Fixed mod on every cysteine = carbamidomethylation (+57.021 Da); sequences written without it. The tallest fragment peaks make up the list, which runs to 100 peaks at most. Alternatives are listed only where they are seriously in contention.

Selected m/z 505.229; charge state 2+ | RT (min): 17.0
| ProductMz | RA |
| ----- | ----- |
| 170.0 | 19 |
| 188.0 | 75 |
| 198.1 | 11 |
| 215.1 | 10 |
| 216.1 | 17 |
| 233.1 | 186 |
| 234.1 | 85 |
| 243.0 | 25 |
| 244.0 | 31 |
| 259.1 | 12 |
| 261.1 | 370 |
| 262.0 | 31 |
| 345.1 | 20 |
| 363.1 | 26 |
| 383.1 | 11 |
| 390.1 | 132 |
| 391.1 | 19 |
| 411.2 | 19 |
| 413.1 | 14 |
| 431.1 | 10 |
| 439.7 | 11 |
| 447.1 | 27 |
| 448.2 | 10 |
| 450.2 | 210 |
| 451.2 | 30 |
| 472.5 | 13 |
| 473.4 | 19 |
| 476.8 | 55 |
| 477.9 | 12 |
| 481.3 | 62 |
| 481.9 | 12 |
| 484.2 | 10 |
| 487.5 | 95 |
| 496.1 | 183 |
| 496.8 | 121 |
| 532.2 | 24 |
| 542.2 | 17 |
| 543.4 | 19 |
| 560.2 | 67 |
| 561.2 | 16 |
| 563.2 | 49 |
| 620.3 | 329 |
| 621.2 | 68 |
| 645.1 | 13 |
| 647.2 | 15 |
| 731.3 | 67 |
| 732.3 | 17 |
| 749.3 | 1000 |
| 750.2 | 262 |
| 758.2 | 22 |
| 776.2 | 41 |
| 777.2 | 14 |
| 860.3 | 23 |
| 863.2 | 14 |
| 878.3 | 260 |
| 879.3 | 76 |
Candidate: MEEGLSESK (prob. 99%)
PTMs: none; Intensity explained: 83%; Observed mass: 1008.443 Da; Cleavage: one end was not made by the enzyme; Order not fixed by the main ion series: S8-K9
Ions assigned: 234.1 (y2), 363.1 (y3), 450.2 (y4), 563.2 (y5), 620.3 (y6), 749.3 (y7), 878.3 (y8), 261.1 (b2), 390.1 (b3), 447.1 (b4), 560.2 (b5), 776.2 (b7), 731.3 (y7-H2O), 860.3 (y8-H2O), 243.0 (b2-H2O), 244.0 (b2-NH3), 758.2 (b7-H2O), 233.1 (a2), 532.2 (a5), 496.1 (parent-H2O++), 391.1 (b3 isotope), 448.2 (b4 isotope), 451.2 (y4 isotope), 561.2 (b5 isotope), 621.2 (y6 isotope), 750.2 (y7 isotope), 777.2 (b7 isotope), 879.3 (y8 isotope)

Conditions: Sample conditions: run type: standard; material: synthetic tryptic peptide pool. Instrument used: Orbitrap Fusion ETD. Fragmentation used: CID. The fragment scans are low resolution (about ±0.5 m/z). The sample consists of synthetic peptides.